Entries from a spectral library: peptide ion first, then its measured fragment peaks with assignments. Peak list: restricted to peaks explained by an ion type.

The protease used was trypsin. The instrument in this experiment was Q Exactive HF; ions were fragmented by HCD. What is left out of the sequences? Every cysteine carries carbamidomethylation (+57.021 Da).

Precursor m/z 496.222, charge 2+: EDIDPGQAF
101.071[19] [Q immonium]
102.055[3] [a(1)]
120.081[98] [F immonium]
127.087[2] [int(PG-CO)]
155.082[11] [int(PG)]
166.086[100] [y(1)]
172.108[20] [int(QA-CO)]
185.092[5] [int(DP-CO)]
186.087[6] [int(GQ)]
200.103[2] [int(QA)]
201.123[4] [int(DI-CO)]
213.087[4] [int(DP)]
217.082[3] [a(2)]
227.066[10] [b(2)-H2O]
229.118[6] [int(DI)]
237.123[23] [y(2)]
245.076[12] [b(2)]
257.125[2] [int(GQA)]
270.107[4] [int(DPG)]
283.140[42] [int(PGQ)]
340.148[7] [b(3)-H2O]
347.172[3] [y(3)-H2O]
354.176[12] [int(PGQA)]
398.166[7] [int(DPGQ)]
455.175[8] [b(4)-H2O]
473.186[11] [b(4)]
502.234[2] [y(5)-NH3]
519.255[5] [y(5)]
609.253[2] [b(6)-H2O]
627.262[5] [b(6)]
755.318[5] [b(7)]
826.356[3] [b(8)]
Reliability: 0.98

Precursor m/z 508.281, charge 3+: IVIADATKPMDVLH
104.053[10] [M immonium]
110.072[37] [H immonium]
156.077[100] [y(1)]
157.133[15] [int(IA-CO)]
159.076[14] [int(AD-CO)]
173.092[5] [int(AT)]
185.128[10] [int(IA)]
185.165[97] [a(2)]
187.071[21] [int(AD)]
212.139[5] [int(TK-H2O)]
213.159[51] [b(2)]
230.150[14] [int(TK)]
251.150[4] [y(2)-H2O]
258.108[10] [int(ADA)]
269.160[12] [y(2)]
300.155[10] [int(IAD)]
344.127[9] [int(PMD)]
359.155[8] [int(ADAT)]
371.190[6] [int(IADA)]
443.195[14] [int(PMDV)]
506.266[4] [y(9)^2]
556.279[9] [int(PMDVL)]
599.299[17] [y(11)^2]
655.835[9] [y(12)^2]
711.348[24] [y(6)]
839.448[6] [y(7)]
1197.585[4] [y(11)]
Reliability: 0.99